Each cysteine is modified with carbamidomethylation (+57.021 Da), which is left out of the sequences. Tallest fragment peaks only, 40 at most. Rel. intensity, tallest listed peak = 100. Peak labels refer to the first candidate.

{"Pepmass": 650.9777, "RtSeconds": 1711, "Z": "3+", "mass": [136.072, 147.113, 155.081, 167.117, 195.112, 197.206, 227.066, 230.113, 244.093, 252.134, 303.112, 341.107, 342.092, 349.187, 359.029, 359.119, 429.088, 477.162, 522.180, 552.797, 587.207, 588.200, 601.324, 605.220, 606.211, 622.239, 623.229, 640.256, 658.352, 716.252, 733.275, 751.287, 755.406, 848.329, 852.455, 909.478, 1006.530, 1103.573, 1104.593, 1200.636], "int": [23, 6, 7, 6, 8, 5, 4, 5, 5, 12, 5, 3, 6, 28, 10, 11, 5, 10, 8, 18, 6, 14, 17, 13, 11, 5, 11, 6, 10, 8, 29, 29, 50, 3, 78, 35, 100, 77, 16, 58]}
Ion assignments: 1006.53 -> y(10), 852.46 -> y(8), 1103.57 -> y(11), 1200.64 -> y(12), 755.41 -> y(7), 909.48 -> y(9), 733.28 -> b(6)-H2O, 751.29 -> b(6), 349.19 -> internal PPPG, 605.22 -> b(5)-H2O, 252.13 -> internal PPG, 359.12 -> b(3), 623.23 -> b(5), 658.35 -> y(6), 195.11 -> internal PP, 522.18 -> b(4), 155.08 -> internal PG, 147.11 -> y(1), 167.12 -> internal PP-CO, 342.09 -> b(3)-NH3, 230.11 -> internal TQ, 244.09 -> b(2), 227.07 -> b(2)-NH3, 341.11 -> b(3)-H2O
ID: QDDYTQPPPGPPPSQAQK, 0.99
PTMs: none
Elemental formula: C85H127N23O30
Monoisotopic mass: 1949.9119 Da
Precursor mass error: -0.3 ppm
Share of listed intensity explained: 79%
Cleavages seen: 12 of 17
Protein match: SPRY domain-containing protein (SMACR_00196, A0A8S9A6K9)
Taxon: Sordaria macrospora
Precursor neutral mass: 1949.911 Da
Order not fixed by the main ion series: Q1-D2, P13-Q17

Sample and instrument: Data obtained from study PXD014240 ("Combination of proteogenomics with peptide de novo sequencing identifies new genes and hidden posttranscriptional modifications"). The sample under study is from Sordaria macrospora. The sample: strain: R19027 (wild type); genotype: wild type; genome: PRJNA391581; material: mycelium; time: 7 days; medium: BMM liquid medium; method: trypsin digestion, pH 8. The protease here was trypsin.